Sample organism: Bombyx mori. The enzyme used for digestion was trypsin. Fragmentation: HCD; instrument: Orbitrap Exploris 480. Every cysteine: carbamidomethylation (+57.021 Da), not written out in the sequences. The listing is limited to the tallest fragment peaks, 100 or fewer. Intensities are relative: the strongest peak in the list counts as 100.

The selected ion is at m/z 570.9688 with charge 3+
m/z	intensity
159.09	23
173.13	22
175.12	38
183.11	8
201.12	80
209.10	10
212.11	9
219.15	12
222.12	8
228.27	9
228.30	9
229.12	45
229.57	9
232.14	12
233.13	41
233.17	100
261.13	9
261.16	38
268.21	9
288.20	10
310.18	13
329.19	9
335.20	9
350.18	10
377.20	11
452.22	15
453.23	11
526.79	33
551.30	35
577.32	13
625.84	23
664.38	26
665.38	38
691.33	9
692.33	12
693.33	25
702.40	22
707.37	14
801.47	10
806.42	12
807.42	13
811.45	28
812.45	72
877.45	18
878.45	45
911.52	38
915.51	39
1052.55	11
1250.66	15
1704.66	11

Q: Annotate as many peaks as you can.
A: 175.12 y(1); 288.20 y(2); 702.40 y(5); 801.47 y(6); 915.51 y(7); 1052.55 y(8); 526.79 y(8)++; 577.32 y(9)++; 1250.66 y(10); 625.84 y(10)++; 707.37 y(11)++; 201.12 b(2); 183.11 b(2)-H2O; 173.13 a(2); 452.22 int(THNV); 159.09 immonium W

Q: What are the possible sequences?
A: ISPYPTHNVWEVIR
Confidence: secure, 99%